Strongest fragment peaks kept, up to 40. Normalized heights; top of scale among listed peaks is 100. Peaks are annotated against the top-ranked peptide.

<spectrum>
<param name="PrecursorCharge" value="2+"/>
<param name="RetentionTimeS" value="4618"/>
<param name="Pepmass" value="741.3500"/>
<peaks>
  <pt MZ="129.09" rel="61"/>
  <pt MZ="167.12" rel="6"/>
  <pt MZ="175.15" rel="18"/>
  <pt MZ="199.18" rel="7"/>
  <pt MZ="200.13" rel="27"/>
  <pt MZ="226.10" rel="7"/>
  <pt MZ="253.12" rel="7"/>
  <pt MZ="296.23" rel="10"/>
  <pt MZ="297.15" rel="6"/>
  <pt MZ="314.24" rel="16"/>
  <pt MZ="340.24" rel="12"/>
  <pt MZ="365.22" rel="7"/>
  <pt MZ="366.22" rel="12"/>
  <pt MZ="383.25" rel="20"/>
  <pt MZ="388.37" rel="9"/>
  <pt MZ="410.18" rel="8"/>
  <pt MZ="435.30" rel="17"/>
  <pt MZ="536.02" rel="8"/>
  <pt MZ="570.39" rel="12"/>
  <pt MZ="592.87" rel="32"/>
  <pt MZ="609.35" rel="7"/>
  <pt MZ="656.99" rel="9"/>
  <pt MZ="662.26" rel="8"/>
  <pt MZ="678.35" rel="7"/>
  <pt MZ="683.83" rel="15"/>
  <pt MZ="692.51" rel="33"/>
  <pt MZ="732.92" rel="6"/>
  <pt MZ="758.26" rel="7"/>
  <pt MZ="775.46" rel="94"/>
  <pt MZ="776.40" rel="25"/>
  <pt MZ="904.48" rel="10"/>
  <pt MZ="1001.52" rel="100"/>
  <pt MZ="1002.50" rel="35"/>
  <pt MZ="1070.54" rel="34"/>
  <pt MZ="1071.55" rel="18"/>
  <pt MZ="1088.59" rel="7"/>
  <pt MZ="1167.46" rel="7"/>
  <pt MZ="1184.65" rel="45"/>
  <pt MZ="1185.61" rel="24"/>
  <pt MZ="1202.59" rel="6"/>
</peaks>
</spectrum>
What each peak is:
| m/z | ion |
|---|---|
| 175.15 | y1 +R |
| 435.30 | y3 +FL |
| 678.35 | y5 +NE |
| 775.46 | y6 +P |
| 388.37 | y6^2 |
| 904.48 | y7 +E |
| 1001.52 | y8 +P |
| 200.13 | b2 +AK |
| 314.24 | b3 +N |
| 758.26 | y6-NH3 |
| 1070.54 | y9-H3PO4 |
| 536.02 | y9-H3PO4^2 |
| 1184.65 | y10-H3PO4 |
| 592.87 | y10-H3PO4^2 |
| 656.99 | y11-H3PO4^2 |
| 296.23 | b3-H2O |
| 383.25 | b4-H3PO4 |
| 609.35 | b6-H3PO4 |
| 692.51 | precursor-H3PO4^2 |
| 776.40 | y6 iso1 |
| 1002.50 | y8 iso1 |
| 1071.55 | y9-H3PO4 iso1 |
| 1185.61 | y10-H3PO4 iso1 |
Proposed peptides:
  AKNS[Phospho]PEPNEFLR 99%
Error: +9.6 ppm; Matched intensity: 76%; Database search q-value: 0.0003; Source protein: AP-3 complex subunit delta (APL5, Q08951); Location: 915-926; Observed mass: 1480.685 Da

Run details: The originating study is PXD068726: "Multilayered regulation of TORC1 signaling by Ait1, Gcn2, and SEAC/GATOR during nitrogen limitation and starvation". The sample was sourced from Saccharomyces cerevisiae. The peptides come from proteins digested with trypsin. Spectra were acquired on Orbitrap Fusion Lumos. Fragments were measured at unit resolution, so match them within 0.5 m/z.